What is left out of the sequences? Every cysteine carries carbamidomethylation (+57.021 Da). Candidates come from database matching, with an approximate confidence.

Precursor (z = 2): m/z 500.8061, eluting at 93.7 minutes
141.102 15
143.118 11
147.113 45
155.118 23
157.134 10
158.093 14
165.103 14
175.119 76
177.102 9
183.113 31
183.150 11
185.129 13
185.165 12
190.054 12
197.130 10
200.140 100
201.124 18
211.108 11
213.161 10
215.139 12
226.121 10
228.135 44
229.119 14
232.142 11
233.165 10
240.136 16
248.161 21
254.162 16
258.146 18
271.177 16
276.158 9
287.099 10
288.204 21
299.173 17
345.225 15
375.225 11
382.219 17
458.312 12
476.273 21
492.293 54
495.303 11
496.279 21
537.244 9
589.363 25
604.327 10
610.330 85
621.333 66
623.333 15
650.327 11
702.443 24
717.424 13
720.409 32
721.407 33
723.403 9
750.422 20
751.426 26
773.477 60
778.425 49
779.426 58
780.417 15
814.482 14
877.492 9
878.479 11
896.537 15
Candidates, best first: {"NLALLTVEK": "99%"}
Mods: none; Theoretical neutral mass: 999.5964 Da; Precursor mass error: +1.2 ppm; Matched intensity: 31%; Backbone bonds with an ion: 7 of 8; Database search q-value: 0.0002; From protein: Ubiquitin carboxyl-terminal hydrolase 19 (Usp19, Q6J1Y9); Protein positions: 265-273; Observed mass: 999.598 Da; Residues the ladder does not order: N1-L2
Peak labels:
m/z 147.113: y1
m/z 276.158: y2
m/z 375.225: y3
m/z 476.273: y4
m/z 589.363: y5
m/z 702.443: y6
m/z 773.477: y7
m/z 228.135: b2
m/z 299.173: b3
m/z 258.146: y2-H2O
m/z 211.108: b2-NH3
m/z 200.140: a2
m/z 271.177: a3
m/z 492.293: parent-NH3^2+

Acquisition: Material from Rattus norvegicus was analysed. Enzyme: trypsin. Setup: Q Exactive, HCD.